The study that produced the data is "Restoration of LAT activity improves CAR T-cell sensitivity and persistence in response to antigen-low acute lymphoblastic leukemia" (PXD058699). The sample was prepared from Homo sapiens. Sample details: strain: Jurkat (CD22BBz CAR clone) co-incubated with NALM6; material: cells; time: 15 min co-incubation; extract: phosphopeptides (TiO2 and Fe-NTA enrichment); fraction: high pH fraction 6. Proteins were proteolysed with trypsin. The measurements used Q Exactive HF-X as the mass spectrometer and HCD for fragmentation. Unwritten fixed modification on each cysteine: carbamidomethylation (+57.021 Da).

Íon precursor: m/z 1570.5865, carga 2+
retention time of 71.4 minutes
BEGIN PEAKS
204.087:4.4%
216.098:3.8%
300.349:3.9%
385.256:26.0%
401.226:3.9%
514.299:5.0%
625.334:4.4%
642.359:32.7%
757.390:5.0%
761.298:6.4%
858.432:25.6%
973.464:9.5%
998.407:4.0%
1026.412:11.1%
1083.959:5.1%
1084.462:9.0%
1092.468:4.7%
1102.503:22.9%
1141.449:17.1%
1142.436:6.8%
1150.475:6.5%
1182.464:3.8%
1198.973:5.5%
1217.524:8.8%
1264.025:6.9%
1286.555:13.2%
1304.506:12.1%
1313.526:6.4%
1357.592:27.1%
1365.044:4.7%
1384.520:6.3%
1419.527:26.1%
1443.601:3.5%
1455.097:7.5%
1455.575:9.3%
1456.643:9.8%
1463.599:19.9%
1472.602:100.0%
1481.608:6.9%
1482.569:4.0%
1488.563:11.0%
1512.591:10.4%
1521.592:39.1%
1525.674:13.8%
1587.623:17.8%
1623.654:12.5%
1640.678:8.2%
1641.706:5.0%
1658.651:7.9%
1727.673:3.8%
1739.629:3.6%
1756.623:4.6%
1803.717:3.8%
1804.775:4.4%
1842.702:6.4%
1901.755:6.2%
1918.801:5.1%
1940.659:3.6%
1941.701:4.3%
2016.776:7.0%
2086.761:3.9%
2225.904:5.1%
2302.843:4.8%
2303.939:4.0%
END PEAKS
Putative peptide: SQSDLDDQHDYDS[Phospho]VAS[Phospho]DEDTDQEPLR, probability 0.99
Monoisotopic mass: 3139.1453 Da | Share of listed intensity explained: 58% | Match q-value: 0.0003 | From protein: ARF GTPase-activating protein GIT1 (GIT1, Q9Y2X7) | Species: Homo sapiens | Neutral mass: 3139.158 Da
Interpreted peaks:
216.10 → b2
385.26 → y3
514.30 → y4
625.33 → y5-NH3
642.36 → y5
757.39 → y6
761.30 → b7
858.43 → y7
973.46 → y8
1026.41 → b9
1102.50 → y9
1141.45 → b10
1198.97 → y20-H3PO4 2+
1217.52 → y10
1286.56 → y11-H3PO4
1304.51 → b11
1357.59 → y12-H3PO4
1384.52 → y11
1419.53 → b12
1455.58 → y12
1456.64 → y13-H3PO4
1488.56 → b13-H3PO4
1521.59 → prec-H3PO4 2+
1587.62 → b14-H3PO4
1623.65 → y14-H3PO4
1658.65 → b15-H3PO4
1739.63 → b15-NH3
1756.62 → b15
1901.76 → y16-H3PO4
1940.66 → b17-H3PO4
2016.78 → y17-H3PO4